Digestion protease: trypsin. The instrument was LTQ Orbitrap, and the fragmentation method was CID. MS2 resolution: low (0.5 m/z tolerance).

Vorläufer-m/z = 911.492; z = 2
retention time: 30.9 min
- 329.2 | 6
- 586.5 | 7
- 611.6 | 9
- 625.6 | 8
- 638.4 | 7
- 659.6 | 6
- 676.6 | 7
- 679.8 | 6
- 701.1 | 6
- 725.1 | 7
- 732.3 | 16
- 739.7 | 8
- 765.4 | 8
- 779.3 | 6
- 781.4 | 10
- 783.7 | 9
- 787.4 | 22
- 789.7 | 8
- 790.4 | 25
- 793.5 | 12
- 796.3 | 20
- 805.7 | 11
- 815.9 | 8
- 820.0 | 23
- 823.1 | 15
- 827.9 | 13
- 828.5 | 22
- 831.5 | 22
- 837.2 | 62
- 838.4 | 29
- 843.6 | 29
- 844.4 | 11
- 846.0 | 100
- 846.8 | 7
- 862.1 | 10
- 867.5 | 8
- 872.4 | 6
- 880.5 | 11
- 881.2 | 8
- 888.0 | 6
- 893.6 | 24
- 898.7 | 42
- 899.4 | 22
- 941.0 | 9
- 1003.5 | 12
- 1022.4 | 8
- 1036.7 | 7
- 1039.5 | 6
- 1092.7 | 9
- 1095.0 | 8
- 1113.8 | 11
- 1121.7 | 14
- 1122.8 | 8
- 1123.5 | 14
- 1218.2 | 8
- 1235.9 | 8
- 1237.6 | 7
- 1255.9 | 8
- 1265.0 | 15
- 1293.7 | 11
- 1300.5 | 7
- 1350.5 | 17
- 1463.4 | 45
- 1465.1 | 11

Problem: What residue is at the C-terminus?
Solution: Leucine or isoleucine [L/I].

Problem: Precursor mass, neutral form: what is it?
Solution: It comes to 1820.969 Da, via (m/z − 1.00728) × 2.

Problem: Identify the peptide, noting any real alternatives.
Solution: EITQGPKGPQAENIQVI (near certain)

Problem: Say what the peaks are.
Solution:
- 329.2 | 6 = n/a
- 586.5 | 7 = n/a
- 611.6 | 9 = n/a
- 625.6 | 8 = n/a
- 638.4 | 7 = y12-18^2
- 659.6 | 6 = n/a
- 676.6 | 7 = n/a
- 679.8 | 6 = n/a
- 701.1 | 6 = n/a
- 725.1 | 7 = n/a
- 732.3 | 16 = b14^2
- 739.7 | 8 = y14^2
- 765.4 | 8 = n/a
- 779.3 | 6 = n/a
- 781.4 | 10 = n/a
- 783.7 | 9 = n/a
- 787.4 | 22 = n/a
- 789.7 | 8 = n/a
- 790.4 | 25 = y15^2
- 793.5 | 12 = n/a
- 796.3 | 20 = b15^2
- 805.7 | 11 = n/a
- 815.9 | 8 = n/a
- 820.0 | 23 = n/a
- 823.1 | 15 = n/a
- 827.9 | 13 = n/a
- 828.5 | 22 = n/a
- 831.5 | 22 = n/a
- 837.2 | 62 = n/a
- 838.4 | 29 = n/a
- 843.6 | 29 = n/a
- 844.4 | 11 = n/a
- 846.0 | 100 = b16^2
- 846.8 | 7 = n/a
- 862.1 | 10 = n/a
- 867.5 | 8 = n/a
- 872.4 | 6 = n/a
- 880.5 | 11 = n/a
- 881.2 | 8 = n/a
- 888.0 | 6 = n/a
- 893.6 | 24 = n/a
- 898.7 | 42 = n/a
- 899.4 | 22 = n/a
- 941.0 | 9 = n/a
- 1003.5 | 12 = n/a
- 1022.4 | 8 = n/a
- 1036.7 | 7 = n/a
- 1039.5 | 6 = n/a
- 1092.7 | 9 = n/a
- 1095.0 | 8 = n/a
- 1113.8 | 11 = n/a
- 1121.7 | 14 = n/a
- 1122.8 | 8 = n/a
- 1123.5 | 14 = n/a
- 1218.2 | 8 = n/a
- 1235.9 | 8 = n/a
- 1237.6 | 7 = n/a
- 1255.9 | 8 = n/a
- 1265.0 | 15 = n/a
- 1293.7 | 11 = y12
- 1300.5 | 7 = n/a
- 1350.5 | 17 = b13 or y13
- 1463.4 | 45 = b14
- 1465.1 | 11 = n/a

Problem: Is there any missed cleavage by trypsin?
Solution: Cleavage did not occur after K7; the total is 1.